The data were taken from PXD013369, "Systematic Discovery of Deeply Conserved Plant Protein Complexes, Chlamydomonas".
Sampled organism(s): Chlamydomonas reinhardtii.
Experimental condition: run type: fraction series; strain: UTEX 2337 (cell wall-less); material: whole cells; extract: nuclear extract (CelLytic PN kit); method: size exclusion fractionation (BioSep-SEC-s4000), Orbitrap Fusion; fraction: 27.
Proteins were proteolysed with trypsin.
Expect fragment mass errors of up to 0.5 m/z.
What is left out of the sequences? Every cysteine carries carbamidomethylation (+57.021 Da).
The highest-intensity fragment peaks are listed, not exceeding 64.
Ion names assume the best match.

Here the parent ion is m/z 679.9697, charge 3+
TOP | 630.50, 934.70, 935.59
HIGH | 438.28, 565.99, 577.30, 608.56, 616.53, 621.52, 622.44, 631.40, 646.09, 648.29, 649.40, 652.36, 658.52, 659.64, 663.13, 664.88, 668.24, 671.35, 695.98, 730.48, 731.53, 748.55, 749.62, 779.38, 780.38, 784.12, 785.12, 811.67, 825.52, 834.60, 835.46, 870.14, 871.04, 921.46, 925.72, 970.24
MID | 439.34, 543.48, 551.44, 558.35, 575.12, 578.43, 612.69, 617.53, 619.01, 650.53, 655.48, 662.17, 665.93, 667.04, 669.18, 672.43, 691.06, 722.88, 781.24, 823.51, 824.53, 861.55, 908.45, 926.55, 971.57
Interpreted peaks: 577.30: y(5), 648.29: y(6), 779.38: y(7), 908.45: y(8), 655.48: y(12)++, 691.06: y(13)++, 748.55: y(14)++, 784.12: y(15)++, 834.60: y(16)++, 870.14: y(17)++, 934.70: y(18)++, 970.24: y(19)++, 565.99: b(12)++, 630.50: b(13)++, 695.98: b(14)++, 731.53: b(15)++, 824.53: b(17)++, 649.40: y(6) iso1, 780.38: y(7) iso1
Proposed peptide: VAEATADAGKDTEMADADEK
Confidence: 99%
Elemental formula: C81H132N22O37S; Bonds covered: 13 of 19; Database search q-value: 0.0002; From protein: DEK-C domain-containing protein (CHLRE_12g513150v5, A8JH97); Position in protein: 462-481; Organism: Chlamydomonas reinhardtii; Precursor neutral mass: 2036.887 Da